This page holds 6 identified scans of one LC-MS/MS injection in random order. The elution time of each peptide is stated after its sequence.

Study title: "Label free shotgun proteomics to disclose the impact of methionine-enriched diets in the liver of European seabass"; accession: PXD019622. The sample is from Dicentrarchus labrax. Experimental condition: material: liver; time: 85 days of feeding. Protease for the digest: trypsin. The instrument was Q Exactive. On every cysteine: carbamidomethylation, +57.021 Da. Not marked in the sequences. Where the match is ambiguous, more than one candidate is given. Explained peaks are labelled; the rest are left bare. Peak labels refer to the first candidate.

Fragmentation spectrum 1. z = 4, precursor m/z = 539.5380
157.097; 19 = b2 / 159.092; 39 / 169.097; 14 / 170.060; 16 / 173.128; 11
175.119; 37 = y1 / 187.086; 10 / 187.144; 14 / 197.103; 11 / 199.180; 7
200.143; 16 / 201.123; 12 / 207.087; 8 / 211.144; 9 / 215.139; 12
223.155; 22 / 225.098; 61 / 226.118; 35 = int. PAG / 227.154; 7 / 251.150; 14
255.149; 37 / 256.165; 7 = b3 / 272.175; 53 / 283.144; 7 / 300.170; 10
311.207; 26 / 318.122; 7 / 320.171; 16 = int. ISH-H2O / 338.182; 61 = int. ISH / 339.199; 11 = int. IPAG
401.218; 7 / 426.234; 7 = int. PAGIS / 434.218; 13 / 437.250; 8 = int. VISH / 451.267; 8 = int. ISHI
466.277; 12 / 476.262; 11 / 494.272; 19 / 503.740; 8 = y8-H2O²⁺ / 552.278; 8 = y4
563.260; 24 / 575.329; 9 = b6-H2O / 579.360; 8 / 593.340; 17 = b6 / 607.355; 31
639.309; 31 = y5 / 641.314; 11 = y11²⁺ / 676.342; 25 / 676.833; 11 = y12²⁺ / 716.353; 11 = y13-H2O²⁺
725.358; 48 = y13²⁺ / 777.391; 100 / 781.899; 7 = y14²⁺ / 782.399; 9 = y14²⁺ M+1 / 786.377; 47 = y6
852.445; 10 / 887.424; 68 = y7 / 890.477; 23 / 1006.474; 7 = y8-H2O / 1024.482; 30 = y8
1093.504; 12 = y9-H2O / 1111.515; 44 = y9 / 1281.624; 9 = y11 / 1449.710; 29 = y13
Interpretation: VGVISHIPAGISHTFSFTER
ID confidence: 99%
tR = 90.3 min

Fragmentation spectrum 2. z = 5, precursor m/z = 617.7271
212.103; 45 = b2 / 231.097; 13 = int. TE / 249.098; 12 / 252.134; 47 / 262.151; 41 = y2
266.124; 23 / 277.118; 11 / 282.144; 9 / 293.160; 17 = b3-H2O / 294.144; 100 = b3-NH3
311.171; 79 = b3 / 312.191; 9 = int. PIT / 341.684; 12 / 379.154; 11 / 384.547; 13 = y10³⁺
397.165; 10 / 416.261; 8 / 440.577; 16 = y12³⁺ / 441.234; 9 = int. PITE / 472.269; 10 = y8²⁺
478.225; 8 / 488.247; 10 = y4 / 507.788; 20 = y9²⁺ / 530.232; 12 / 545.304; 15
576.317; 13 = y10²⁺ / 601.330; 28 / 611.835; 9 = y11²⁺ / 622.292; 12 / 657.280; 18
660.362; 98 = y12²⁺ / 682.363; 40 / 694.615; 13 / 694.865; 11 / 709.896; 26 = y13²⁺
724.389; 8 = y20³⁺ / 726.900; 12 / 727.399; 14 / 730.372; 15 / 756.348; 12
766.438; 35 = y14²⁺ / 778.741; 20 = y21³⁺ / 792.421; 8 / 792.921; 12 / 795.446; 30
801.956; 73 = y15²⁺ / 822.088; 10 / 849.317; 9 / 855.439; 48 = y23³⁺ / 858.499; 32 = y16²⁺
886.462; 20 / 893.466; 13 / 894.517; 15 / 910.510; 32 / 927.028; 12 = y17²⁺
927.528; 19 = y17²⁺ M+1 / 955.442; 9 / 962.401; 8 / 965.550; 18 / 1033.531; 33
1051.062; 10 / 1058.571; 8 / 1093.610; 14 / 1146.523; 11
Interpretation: NPVPITEYASCHLALVPAHAVVTRPESR
ID confidence: 99%
tR = 83.0 min

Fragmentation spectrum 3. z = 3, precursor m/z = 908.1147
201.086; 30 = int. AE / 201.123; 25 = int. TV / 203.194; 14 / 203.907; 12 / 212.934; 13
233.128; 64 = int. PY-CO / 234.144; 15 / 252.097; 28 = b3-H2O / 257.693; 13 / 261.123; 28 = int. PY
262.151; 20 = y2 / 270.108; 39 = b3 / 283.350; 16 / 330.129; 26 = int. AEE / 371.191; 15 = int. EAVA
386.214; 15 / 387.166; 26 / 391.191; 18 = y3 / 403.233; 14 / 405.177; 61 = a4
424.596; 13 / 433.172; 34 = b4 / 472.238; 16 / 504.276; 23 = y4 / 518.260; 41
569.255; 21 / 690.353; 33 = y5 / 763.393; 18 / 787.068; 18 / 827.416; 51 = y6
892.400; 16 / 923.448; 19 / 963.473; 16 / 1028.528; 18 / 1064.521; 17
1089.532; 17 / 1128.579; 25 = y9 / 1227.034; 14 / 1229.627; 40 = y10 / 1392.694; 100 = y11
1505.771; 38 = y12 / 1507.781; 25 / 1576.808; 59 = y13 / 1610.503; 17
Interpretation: DGPYITAEEAVAIYTTTVHWLESR
ID confidence: 99%
tR = 151.1 min

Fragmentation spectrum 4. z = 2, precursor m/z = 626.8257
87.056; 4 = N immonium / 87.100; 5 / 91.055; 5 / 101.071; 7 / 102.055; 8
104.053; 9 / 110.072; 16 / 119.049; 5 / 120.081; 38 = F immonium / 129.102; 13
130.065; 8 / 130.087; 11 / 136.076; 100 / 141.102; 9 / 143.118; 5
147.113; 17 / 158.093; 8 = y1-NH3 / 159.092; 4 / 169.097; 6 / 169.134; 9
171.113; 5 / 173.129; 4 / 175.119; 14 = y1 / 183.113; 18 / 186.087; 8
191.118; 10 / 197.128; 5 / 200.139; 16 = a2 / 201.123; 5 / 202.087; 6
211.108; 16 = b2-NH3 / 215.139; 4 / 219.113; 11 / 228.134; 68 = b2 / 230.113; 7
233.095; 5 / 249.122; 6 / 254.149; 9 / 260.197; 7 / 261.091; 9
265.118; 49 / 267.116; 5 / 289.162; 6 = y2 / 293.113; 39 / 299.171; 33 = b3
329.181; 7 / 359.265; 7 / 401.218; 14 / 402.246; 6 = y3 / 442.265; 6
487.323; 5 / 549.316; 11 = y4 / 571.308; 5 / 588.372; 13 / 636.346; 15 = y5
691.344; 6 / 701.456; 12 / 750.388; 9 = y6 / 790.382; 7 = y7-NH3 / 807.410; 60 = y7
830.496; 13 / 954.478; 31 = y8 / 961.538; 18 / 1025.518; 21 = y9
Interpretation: LNAFGNSFLNR
ID confidence: 99%
tR = 86.7 min

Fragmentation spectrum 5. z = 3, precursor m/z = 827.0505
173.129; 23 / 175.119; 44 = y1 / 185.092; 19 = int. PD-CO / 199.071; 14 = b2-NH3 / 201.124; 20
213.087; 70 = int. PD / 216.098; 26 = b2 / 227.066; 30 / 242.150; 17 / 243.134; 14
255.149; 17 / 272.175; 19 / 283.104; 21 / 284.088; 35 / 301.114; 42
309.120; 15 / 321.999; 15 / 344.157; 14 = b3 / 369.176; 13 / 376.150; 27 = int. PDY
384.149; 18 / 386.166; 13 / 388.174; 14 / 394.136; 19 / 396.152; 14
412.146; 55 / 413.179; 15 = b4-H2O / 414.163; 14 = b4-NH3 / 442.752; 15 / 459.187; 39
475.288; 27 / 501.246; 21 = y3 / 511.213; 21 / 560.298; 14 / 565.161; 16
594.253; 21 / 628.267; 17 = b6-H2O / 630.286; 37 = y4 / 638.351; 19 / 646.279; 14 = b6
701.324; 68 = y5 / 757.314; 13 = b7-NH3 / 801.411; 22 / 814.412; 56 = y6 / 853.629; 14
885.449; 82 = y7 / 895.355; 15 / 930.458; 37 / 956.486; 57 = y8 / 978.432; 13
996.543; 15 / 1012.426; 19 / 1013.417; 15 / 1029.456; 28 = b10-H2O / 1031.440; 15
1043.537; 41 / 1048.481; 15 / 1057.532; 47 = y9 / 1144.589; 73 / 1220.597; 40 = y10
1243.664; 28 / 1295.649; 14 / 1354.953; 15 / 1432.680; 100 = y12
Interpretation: QSQSSQQSSVPDYTAALAEYYR
ID confidence: 99%
tR = 109.5 min

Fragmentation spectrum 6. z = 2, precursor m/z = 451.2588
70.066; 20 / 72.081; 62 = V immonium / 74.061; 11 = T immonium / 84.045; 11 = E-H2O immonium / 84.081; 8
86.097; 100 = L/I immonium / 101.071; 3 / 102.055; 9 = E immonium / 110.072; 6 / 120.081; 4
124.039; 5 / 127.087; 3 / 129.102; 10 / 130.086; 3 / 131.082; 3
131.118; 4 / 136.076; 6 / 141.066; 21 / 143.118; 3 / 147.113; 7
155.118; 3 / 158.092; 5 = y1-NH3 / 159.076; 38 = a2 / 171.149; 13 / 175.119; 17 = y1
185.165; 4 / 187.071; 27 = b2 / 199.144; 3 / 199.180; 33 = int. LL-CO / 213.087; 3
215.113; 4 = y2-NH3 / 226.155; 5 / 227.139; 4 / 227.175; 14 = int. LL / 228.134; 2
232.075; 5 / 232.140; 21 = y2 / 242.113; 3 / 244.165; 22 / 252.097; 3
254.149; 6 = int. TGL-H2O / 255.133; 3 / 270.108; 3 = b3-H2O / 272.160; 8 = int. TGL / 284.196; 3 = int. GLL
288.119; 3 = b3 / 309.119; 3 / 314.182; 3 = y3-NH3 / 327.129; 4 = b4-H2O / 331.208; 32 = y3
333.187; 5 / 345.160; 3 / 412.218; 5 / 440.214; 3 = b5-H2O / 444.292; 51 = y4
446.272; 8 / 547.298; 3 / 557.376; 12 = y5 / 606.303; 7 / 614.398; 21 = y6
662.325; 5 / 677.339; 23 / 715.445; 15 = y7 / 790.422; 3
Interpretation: GETGLLVGR
ID confidence: 99%
tR = 43.9 min